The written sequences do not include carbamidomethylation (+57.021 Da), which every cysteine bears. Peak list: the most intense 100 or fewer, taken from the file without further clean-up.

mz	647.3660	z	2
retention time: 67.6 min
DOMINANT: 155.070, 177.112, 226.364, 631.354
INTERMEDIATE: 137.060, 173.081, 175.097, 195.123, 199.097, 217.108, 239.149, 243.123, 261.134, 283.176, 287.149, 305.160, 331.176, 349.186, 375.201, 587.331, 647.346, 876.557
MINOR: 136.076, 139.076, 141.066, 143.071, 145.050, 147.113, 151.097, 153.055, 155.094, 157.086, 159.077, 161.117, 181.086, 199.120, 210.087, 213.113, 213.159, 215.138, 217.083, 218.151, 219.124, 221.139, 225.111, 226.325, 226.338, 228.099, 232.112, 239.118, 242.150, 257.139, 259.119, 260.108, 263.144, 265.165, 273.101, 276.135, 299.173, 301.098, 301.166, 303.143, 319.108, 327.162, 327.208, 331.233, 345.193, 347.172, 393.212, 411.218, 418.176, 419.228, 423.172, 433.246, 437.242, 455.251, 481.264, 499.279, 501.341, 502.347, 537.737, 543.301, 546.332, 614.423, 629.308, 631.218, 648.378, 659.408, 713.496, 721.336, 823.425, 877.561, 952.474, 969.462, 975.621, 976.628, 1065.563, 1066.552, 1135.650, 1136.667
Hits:
1) GTCVYVLGLIAK (prob. 90%)
Modifications: only the fixed ones | Chemical formula: C59H100N14O16S | Monoisotopic mass: 1292.7162 Da | From protein: Rapamycin-insensitive companion of mTOR (RICTOR, Q6R327) | Taxon: Homo sapiens | Measured neutral mass: 1292.717 Da | Order not shown by the fragments: G1-T2, G8-L9
Assignments: y8 876.557, b3-18 301.098, y8 13C 877.561, y7 713.496, y6 614.423, y9 975.621, y5 501.341, b3 319.108, immonium Y 136.076, y2 218.151, y3 331.233, y1 147.113, y10 1135.650, y9 13C 976.628, b2 159.077, b4 418.176, b2-18 141.066, y5 13C 502.347

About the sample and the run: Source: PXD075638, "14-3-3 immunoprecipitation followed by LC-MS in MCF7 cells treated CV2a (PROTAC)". Organism: Homo sapiens. Sample details: strain: MCF7; material: cells; extract: pan-14-3-3 immunoprecipitation. enzyme=trypsin. MS2 spectra: HCD, acquired on Orbitrap Exploris 480.